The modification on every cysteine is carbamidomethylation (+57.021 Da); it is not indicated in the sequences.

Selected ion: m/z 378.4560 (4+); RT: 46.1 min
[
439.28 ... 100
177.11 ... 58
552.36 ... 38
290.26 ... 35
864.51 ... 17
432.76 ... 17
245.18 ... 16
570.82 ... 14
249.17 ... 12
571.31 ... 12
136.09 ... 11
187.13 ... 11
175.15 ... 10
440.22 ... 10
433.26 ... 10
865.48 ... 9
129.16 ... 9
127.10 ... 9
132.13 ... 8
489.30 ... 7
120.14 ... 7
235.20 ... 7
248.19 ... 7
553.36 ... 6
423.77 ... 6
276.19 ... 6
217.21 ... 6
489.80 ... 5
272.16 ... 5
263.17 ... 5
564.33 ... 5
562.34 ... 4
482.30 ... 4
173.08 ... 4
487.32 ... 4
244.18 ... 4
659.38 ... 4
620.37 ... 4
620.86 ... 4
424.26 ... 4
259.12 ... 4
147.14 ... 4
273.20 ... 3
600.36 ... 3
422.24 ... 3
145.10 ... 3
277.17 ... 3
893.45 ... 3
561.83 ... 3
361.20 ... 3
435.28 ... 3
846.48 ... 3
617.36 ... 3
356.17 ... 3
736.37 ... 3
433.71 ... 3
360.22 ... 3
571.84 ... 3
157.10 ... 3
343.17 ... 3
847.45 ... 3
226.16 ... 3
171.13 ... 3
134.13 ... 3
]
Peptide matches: {"VGDVYIPREPHTK": "almost certain, 99%"}
Formula: C68H107N19O20; Theoretical neutral mass: 1509.7940 Da; Precursor error: +0.6 ppm; Bonds covered: 8 of 12; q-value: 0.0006; Organism: Homo sapiens; Measured neutral mass: 1509.795 Da; Stretches of unproven order: V1-G2, P7-E9, P10-H11
Peak assignments: 147.14 is y1, 248.19 is y2, 482.30 is y4, 864.51 is y7, 432.76 is y7++, 489.30 is y8++, 570.82 is y9++, 620.37 is y10++, 157.10 is b2, 272.16 is b3, 244.18 is a3, 129.16 is a2 or y1-H2O, 136.09 is Y immonium, 865.48 is y7 iso1

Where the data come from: The sample analysed here came from Homo sapiens. The peptides come from proteins digested with trypsin. Instrument: Orbitrap Fusion Lumos (fragmentation by HCD). The fragment scans are low resolution (about ±0.5 m/z).